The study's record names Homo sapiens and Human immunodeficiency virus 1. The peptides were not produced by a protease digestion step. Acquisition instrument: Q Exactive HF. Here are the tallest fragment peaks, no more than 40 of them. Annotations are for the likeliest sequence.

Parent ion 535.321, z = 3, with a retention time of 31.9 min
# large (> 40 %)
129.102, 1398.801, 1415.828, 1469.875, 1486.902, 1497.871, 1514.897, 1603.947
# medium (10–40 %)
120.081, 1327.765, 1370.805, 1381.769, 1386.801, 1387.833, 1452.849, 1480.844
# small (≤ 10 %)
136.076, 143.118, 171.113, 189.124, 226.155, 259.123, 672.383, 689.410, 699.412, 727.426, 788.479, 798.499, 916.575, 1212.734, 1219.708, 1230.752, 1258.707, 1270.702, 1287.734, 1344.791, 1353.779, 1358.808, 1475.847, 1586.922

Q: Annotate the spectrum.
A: 120.081: imm. F, 129.102: b2^2, 171.113: y2-H2O, 189.124: y2, 672.383: b5-NH3, 689.410: b5, 699.412: b11-H2O^2, 788.479: b6, 916.575: b7, 1212.734: b9-H2O, 1230.752: b9, 1327.765: b10-NH3, 1344.791: b10, 1387.833: a11, 1398.801: b11-NH3, 1415.828: b11, 1475.847: y12, 1486.902: a12, 1497.871: b12-NH3, 1514.897: b12, 1603.947: parent

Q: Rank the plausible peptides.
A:
1. KKRFEVKKWNAVA (99%)

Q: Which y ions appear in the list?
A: y2 and y12.

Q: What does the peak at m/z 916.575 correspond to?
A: m/z 916.575 is identified as b7, representing the first 7 residues (KKRFEVK), charge 1+.

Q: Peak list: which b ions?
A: b2, b5, b6, b7, b9, b10, b11 and b12.